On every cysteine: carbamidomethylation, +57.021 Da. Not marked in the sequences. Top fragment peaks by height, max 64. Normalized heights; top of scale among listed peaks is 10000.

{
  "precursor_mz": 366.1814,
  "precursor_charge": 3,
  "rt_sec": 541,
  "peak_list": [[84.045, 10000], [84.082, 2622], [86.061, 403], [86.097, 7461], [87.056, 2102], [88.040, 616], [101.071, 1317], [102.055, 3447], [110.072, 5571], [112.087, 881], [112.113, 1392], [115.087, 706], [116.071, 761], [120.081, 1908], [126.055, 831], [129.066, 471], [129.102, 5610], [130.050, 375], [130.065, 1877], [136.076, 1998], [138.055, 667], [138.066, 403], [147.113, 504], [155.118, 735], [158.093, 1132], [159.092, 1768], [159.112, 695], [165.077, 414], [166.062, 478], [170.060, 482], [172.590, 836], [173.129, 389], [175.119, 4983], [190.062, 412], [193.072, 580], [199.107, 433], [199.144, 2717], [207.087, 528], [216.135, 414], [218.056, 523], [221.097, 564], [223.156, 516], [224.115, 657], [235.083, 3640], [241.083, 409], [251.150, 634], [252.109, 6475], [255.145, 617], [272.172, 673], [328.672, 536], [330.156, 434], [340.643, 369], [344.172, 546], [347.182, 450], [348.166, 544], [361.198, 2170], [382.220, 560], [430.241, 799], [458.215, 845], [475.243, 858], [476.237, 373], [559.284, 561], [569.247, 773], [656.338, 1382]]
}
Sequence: NHIQENWR
Match probability: 95%
Elemental formula: C47H69N17O14
Mass error: +1.3 ppm
Explained intensity: 60%
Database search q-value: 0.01
Order not shown by the fragments: N1-H2, I3-E5
Annotated peaks:
E-H2O immonium 84.05
L/I immonium 86.10
a1 87.06
Q immonium 101.07
E immonium 102.06
H immonium 110.07
R-NH3 immonium 112.09
y1-NH3 158.09
W immonium 159.09
y2-NH3^2+ 172.59
y1 175.12
int(HI-CO) 223.16
a2 224.12
b2-NH3 235.08
int(HI) 251.15
b2 252.11
y2-NH3 344.17
b3-H2O 347.18
b3-NH3 348.17
y2 361.20
y3-NH3 458.22
y3 475.24

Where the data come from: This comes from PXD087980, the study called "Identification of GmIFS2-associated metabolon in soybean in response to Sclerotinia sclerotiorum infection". Sampled organism(s): Glycine max. The sample: strain: Williams 82; material: stem; genotype: GmIFS2-YFP transgenic; treatment: Sclerotinia sclerotiorum infection; extract: anti-GFP co-immunoprecipitation. Digestion: trypsin. Data acquired on Q Exactive.